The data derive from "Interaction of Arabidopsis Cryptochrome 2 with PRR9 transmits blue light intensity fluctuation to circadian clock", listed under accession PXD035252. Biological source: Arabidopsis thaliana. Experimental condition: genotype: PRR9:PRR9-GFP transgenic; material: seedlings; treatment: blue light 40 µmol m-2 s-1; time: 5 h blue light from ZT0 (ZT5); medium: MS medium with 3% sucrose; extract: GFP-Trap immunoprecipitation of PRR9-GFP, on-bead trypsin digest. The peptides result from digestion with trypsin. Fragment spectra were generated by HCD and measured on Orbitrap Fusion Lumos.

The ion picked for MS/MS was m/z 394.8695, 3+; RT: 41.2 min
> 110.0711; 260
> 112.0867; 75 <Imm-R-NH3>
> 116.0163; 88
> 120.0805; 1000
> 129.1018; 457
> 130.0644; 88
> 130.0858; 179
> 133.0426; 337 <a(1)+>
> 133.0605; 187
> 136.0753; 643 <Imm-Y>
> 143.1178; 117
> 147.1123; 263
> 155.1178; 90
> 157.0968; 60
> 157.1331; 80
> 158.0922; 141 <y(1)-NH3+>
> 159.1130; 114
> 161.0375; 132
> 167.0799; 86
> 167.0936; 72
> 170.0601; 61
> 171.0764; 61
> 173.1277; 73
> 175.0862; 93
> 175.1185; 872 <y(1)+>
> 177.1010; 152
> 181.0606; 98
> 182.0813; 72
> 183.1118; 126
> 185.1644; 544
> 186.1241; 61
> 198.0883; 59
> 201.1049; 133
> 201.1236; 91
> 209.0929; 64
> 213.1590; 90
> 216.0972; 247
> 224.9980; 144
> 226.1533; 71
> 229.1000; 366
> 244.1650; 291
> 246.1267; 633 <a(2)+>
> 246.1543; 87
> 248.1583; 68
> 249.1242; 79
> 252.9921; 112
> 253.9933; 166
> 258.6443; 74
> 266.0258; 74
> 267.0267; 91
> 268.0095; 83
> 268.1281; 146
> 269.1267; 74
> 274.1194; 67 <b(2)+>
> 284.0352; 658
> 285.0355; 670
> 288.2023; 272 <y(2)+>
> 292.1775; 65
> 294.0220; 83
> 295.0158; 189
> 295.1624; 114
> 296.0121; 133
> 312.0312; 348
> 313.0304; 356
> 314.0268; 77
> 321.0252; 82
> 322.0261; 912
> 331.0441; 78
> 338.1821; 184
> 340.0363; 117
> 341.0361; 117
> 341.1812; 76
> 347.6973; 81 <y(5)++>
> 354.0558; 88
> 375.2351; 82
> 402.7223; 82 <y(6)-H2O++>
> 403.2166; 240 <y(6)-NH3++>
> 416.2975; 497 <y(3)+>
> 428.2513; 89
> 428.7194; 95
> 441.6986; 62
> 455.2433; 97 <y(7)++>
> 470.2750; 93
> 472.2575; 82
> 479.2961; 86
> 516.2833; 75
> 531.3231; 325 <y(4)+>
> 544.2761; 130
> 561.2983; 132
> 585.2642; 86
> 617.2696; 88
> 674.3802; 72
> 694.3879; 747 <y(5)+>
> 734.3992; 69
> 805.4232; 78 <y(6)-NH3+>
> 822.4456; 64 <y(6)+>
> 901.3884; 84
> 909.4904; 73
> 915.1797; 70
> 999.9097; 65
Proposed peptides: {"C[+57.0215]LSQYDKLR": 0.99}
Mods: carbamidomethylation on C1
Error: +0.3 ppm
Bonds covered: 7 of 8
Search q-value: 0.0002
Neutral mass: 1181.587 Da